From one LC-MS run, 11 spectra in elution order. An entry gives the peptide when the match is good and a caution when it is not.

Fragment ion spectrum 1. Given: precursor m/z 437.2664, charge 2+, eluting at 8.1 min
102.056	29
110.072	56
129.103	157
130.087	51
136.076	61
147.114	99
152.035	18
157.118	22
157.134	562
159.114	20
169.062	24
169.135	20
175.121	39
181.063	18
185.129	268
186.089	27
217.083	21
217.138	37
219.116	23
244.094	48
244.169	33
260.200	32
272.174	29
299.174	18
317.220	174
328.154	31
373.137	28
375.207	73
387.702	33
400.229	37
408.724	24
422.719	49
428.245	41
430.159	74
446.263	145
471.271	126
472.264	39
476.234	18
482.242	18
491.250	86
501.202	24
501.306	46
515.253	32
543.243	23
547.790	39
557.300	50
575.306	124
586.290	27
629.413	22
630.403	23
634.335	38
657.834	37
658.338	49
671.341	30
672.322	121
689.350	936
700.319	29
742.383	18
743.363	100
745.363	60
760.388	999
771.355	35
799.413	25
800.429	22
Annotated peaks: 317.220 is y3; 129.103 is y1-H2O; 446.263 is y4; 147.114 is y1; 130.087 is y1-NH3; 260.200 is y2; 102.056 is immonium E
Sequence: KLWEGLK (prob. 0.90)
Mods: none; Share of listed intensity explained: 12%; Bond coverage: 4 of 6; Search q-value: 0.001; Stretches of unproven order: K1-W3

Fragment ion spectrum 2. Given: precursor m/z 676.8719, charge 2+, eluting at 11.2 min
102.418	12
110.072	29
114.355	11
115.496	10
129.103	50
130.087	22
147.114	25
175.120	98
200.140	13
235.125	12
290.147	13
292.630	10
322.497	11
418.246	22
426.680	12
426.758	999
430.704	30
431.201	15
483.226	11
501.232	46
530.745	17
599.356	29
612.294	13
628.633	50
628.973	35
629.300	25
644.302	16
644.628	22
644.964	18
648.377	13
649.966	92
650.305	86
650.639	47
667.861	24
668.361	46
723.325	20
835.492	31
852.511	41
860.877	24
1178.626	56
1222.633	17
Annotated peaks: 426.758 is y7++; 175.120 is y1; 1178.626 is b11; 501.232 is b5; 668.361 is parent-NH3++; 852.511 is y7; 599.356 is y5; 667.861 is parent-H2O++; 418.246 is y7-NH3++; 1222.633 is y11-NH3; 290.147 is y2; 483.226 is b5-H2O
Sequence: IGSQDPRPVLDR (prob. 0.90)
Mods: none; Share of listed intensity explained: 64%; Bond coverage: 4 of 11; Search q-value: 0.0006; Stretches of unproven order: I1-D5, P6-R7, P8-L10

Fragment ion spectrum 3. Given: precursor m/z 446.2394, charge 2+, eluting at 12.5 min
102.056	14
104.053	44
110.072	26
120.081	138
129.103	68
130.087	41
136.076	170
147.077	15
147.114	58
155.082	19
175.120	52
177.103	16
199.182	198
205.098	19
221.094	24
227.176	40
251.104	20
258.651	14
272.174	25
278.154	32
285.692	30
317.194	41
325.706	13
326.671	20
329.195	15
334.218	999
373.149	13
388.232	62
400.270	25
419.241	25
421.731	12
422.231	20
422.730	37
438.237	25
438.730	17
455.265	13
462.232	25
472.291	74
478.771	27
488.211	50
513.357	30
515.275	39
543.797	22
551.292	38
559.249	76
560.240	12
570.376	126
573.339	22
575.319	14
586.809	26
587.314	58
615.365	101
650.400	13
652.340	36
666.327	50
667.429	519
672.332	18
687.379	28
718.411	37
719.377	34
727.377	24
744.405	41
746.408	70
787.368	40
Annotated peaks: 120.081 is immonium F; 472.291 is y4; 175.120 is y1; 744.405 is y7; 687.379 is y6; 727.377 is y7-NH3; 573.339 is y5; 205.098 is b2; 177.103 is a2; 455.265 is y4-NH3
Sequence: FGNTPLSR (prob. 0.90)
Mods: none; Share of listed intensity explained: 11%; Bond coverage: 5 of 7; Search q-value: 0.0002; Stretches of unproven order: P5-S7

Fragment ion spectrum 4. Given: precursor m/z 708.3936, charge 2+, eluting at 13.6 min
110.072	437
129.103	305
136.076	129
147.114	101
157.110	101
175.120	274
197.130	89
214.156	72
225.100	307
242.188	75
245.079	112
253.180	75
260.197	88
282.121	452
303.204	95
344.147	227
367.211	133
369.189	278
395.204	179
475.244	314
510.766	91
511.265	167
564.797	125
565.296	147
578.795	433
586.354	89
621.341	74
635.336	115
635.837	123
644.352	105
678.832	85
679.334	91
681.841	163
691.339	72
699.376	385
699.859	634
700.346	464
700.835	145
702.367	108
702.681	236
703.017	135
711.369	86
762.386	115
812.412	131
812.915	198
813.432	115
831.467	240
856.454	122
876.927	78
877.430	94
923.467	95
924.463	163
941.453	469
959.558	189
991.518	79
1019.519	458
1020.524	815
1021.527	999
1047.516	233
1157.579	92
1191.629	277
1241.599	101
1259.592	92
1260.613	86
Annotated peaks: 129.103 is y1-H2O; 831.467 is y8; 344.147 is b3; 959.558 is y9; 635.837 is b12++ 13C; 856.454 is b8; 635.336 is b12++; 245.079 is b2; 147.114 is y1; 303.204 is y3; 586.354 is y11++
Sequence: EDVLKEAAEKGVK (prob. 0.90)
Mods: none; Share of listed intensity explained: 13%; Bond coverage: 7 of 12; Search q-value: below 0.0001; Stretches of unproven order: E1-D2, E6-A8, E9-K10, G11-V12
Further peaks fit a co-eluting peptide: RPDGIVGMDYHR (2+, m/z 708.35): 175.120 is y1; 369.189 is b3; 475.244 is y3; 941.453 is b9; 1047.516 is y9; 1259.592 is y11

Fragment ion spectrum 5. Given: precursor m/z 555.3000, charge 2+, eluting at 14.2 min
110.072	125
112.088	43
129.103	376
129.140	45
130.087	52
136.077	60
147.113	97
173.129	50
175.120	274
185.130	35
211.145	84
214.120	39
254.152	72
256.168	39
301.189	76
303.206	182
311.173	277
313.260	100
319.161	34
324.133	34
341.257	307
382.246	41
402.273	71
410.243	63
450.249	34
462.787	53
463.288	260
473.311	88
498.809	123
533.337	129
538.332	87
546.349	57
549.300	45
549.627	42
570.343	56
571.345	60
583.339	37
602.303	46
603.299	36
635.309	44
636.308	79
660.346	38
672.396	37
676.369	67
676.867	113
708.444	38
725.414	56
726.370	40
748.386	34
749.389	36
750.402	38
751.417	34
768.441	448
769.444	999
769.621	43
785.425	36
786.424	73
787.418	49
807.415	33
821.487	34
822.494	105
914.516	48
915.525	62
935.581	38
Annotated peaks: 175.120 is y1; 112.088 is immonium R-NH3; 726.370 is y5; 660.346 is b5; 450.249 is y3; 807.415 is b6
Sequence: VQRFEFQR (prob. 0.90)
Mods: none; Share of listed intensity explained: 7%; Bond coverage: 4 of 7; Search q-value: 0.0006; Stretches of unproven order: V1-R3, F4-E5

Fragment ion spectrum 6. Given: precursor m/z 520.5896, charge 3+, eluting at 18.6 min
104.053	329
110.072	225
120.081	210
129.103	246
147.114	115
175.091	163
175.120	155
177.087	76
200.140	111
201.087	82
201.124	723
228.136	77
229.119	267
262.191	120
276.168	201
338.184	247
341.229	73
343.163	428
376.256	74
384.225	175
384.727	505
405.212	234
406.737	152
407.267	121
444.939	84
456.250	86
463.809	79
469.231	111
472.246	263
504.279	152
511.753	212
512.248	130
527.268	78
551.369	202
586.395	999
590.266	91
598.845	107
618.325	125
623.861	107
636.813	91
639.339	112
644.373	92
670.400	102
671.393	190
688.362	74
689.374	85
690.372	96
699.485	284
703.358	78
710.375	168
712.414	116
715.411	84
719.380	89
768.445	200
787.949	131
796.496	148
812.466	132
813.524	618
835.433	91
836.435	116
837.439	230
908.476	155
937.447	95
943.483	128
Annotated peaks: 104.053 is immonium M; 338.184 is y2; 129.103 is a2; 110.072 is immonium H; 120.081 is immonium F; 175.120 is y1; 469.231 is y7++; 937.447 is y7; 636.813 is y10++; 590.266 is y4; 703.358 is y5
Sequence: VGMFTSPHLHDYR (prob. 0.99)
Mods: none; Share of listed intensity explained: 16%; Bond coverage: 6 of 12; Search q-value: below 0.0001; Stretches of unproven order: V1-M3, F4-S6, P7-H8, H10-D11
Further peaks fit a co-eluting peptide: DLNLPLTKK (2+, m/z 521.32): 147.114 is y1; 229.119 is b2; 343.163 is b3; 376.256 is y3; 456.250 is b4; 586.395 is y5; 813.524 is y7

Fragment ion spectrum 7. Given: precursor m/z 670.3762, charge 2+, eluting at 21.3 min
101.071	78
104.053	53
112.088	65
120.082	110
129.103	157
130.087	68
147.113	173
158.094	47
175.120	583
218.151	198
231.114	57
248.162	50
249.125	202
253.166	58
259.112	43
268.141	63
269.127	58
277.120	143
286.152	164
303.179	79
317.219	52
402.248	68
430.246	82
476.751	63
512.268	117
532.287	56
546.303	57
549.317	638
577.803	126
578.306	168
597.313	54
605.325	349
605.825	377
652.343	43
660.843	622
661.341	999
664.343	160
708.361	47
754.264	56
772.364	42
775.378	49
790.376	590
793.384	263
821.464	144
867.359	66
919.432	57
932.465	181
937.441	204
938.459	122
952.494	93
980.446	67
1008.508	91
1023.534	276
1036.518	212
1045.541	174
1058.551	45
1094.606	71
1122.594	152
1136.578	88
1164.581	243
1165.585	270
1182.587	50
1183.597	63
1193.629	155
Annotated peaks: 1023.534 is b9; 218.151 is y2; 147.113 is y1; 129.103 is y1-H2O; 1193.629 is b11; 1122.594 is b10; 821.464 is b7; 512.268 is b9++; 952.494 is b8; 1094.606 is a10; 130.087 is y1-NH3; 112.088 is immonium R-NH3; 476.751 is b8++; 597.313 is b11++; 104.053 is immonium M; 317.219 is y3; 708.361 is b6
Sequence: RPVPEELMAVAK (prob. 0.98)
Mods: none; Share of listed intensity explained: 19%; Bond coverage: 6 of 11; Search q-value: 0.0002; Stretches of unproven order: R1-E6
Further peaks fit a co-eluting peptide: EFLREDFVQR (2+, m/z 669.85): 175.120 is y1; 277.120 is b2; 303.179 is y2; 402.248 is y3; 546.303 is b4; 549.317 is y4; 664.343 is y5; 790.376 is b6; 793.384 is y6; 937.441 is b7; 1036.518 is b8

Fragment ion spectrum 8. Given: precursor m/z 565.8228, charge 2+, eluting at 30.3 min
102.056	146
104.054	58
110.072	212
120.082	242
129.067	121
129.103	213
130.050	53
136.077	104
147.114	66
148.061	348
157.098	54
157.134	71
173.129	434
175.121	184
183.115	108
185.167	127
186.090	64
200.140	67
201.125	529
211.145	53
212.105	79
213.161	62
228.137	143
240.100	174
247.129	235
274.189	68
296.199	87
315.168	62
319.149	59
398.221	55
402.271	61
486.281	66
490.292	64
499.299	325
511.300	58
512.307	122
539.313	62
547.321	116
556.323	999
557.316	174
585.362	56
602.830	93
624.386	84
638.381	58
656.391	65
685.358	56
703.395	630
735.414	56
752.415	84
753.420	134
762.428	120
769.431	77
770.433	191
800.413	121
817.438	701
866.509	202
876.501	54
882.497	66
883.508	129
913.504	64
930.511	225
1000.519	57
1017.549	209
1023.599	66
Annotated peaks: 556.323 is y5; 817.438 is y7; 703.395 is y6; 201.125 is b2; 173.129 is a2; 499.299 is y4; 120.082 is immonium F; 930.511 is y8; 1017.549 is y9; 175.121 is y1; 557.316 is parent-NH3++; 228.137 is internal-LN; 800.413 is y7-NH3; 183.115 is b2-H2O; 296.199 is b3-H2O; 200.140 is internal-LN-CO; 913.504 is y8-NH3; 315.168 is internal-SLN; 1000.519 is y9-NH3; 211.145 is internal-PL
Sequence: LSLNFGPLNR (prob. 0.99)
Mods: none; Share of listed intensity explained: 55%; Bond coverage: 7 of 9; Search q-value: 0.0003; Stretches of unproven order: P7-N9

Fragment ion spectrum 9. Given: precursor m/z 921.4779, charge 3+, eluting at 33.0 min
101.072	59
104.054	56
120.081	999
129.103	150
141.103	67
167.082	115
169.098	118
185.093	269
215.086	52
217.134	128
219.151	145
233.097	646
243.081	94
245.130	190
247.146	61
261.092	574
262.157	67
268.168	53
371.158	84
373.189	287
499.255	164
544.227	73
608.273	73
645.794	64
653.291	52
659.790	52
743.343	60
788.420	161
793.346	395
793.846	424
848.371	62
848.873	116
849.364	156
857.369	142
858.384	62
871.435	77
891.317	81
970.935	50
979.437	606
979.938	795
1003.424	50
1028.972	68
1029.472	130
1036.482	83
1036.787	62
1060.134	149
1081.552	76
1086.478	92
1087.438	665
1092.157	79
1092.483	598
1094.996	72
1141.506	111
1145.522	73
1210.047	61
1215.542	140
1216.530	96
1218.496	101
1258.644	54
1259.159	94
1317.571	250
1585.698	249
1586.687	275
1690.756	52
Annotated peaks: 120.081 is immonium F; 373.189 is b4-H2O; 788.420 is y7; 129.103 is y1-H2O; 219.151 is a2; 1081.552 is y19++; 247.146 is b2; 1258.644 is y23++
Sequence: VFSGPLSTNLYNGKYYGLPLDTNTK (prob. 0.60) or something unlisted (prob. 0.40)

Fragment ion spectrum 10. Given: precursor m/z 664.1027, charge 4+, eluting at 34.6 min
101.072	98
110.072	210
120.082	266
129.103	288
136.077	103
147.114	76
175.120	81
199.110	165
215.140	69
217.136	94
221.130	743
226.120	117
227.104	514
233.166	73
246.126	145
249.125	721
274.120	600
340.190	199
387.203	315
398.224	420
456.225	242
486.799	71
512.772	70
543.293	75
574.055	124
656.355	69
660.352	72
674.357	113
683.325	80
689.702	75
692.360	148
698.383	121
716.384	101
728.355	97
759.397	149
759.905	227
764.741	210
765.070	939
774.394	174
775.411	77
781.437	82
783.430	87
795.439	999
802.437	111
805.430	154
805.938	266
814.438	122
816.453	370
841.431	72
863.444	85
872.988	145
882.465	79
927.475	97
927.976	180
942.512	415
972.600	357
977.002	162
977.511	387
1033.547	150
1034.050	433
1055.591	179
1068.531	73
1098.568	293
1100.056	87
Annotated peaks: 221.130 is a2; 249.125 is b2; 129.103 is y1-H2O; 120.082 is immonium F; 805.938 is y13++ 13C; 764.741 is y19+++; 340.190 is internal-IPE; 927.976 is y15++ 13C; 977.002 is y16++; 805.430 is y13++; 1033.547 is y17++; 802.437 is y20+++; 136.077 is immonium Y; 101.072 is immonium Q; 728.355 is y6; 927.475 is y15++; 683.325 is internal-PEIVED; 147.114 is y1; 841.431 is y7
Sequence: TFIPEIVEDLRQENKLSTEYTK (prob. 0.90)
Mods: none; Share of listed intensity explained: 29%; Bond coverage: 9 of 21; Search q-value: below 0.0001; Stretches of unproven order: T1-F2, P4-E5, E8-D9, L10-K15, S17-T21
Further peaks fit a co-eluting peptide: SWIFPPEPSLR (2+, m/z 664.86): 175.120 is y1; 274.120 is b2; 387.203 is b3; 795.439 is y7; 942.512 is y8; 1055.591 is y9

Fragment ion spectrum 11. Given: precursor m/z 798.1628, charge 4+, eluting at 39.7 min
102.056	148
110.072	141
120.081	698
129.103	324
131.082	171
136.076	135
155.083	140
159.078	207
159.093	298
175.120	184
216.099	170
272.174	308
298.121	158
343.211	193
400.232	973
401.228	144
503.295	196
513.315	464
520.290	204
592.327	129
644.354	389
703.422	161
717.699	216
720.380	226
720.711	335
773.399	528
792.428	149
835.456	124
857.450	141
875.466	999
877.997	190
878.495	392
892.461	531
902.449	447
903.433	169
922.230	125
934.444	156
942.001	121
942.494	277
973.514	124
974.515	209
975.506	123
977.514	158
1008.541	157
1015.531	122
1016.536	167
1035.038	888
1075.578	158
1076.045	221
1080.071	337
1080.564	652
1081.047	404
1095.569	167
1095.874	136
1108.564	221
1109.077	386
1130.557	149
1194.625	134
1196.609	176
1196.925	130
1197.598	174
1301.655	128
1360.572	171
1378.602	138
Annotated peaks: 875.466 is y8; 1035.038 is b18++; 120.081 is immonium F; 892.461 is b15++; 1108.564 is b19++; 974.515 is y9; 503.295 is y4; 343.211 is y6-H2O++; 175.120 is y1; 703.422 is y6; 977.514 is b17++; 102.056 is immonium E; 110.072 is immonium H; 857.450 is y8-H2O; 136.076 is immonium Y; 942.001 is b16++
Sequence: AVILAHYYQRPEVQDVADFVGDSLQLSR (prob. 0.90)
Mods: none; Share of listed intensity explained: 30%; Bond coverage: 9 of 27; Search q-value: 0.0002; Stretches of unproven order: A1-D15, G21-D22, S23-L24, Q25-S27

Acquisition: Derived from Acididesulfobacillus acetoxydans. Peptides were generated by digestion with trypsin. Fragment spectra were generated by HCD and measured on Orbitrap Exploris 480.